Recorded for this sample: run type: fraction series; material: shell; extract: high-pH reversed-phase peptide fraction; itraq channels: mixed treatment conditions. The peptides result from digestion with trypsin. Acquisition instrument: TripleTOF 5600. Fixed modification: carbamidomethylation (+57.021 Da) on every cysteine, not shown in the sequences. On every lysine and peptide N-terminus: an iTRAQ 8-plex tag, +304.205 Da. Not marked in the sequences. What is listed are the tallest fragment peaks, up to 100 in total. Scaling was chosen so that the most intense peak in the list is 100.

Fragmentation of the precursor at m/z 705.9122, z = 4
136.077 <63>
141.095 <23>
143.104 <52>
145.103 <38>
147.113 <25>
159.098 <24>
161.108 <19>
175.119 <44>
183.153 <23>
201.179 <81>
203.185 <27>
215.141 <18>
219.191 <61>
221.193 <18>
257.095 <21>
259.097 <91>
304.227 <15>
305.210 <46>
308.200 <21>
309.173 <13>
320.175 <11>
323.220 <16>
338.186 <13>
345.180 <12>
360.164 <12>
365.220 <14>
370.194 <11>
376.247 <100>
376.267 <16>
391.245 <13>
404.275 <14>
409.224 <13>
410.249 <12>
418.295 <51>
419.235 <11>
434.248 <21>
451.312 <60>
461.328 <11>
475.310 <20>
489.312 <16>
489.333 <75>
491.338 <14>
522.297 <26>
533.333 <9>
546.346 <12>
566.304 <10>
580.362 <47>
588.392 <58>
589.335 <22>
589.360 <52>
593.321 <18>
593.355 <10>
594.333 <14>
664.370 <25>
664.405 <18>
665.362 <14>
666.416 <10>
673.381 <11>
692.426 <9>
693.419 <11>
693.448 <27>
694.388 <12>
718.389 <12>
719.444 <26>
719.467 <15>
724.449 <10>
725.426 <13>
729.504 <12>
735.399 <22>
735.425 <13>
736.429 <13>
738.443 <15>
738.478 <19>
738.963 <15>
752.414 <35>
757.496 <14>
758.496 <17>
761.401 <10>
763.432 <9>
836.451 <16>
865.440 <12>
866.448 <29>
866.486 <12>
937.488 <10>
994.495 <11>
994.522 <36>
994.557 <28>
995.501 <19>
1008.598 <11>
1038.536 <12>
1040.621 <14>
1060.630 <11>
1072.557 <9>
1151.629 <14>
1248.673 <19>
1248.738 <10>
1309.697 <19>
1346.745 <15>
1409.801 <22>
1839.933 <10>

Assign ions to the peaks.
  175.12 y(1)
  338.19 y(2)
  409.22 y(3)
  522.30 y(4)
  664.37 y(6)
  735.43 y(7)
  836.45 y(8)
  1151.63 y(11)
  1248.67 y(12)
  673.38 y(13)++
  593.36 y(14)+++
  376.25 b(1)
  489.33 b(2)
  588.39 b(3)
  719.44 b(4)
  738.48 b(8)++
  320.18 y(2)-H2O
  718.39 y(7)-NH3
  308.20 int(PPI)
  136.08 Imm-Y
  305.21 whole tag

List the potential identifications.
* AIVMPNLKPPITTTAAALAYR (confidence 99%)

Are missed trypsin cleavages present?
There are none.

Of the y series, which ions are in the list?
y1, y2, y3, y4, y6, y7, y8, y11, y12, y13 and y14.

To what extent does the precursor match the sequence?
m/z calculated: 705.9212. Resulting error: -12.7 ppm.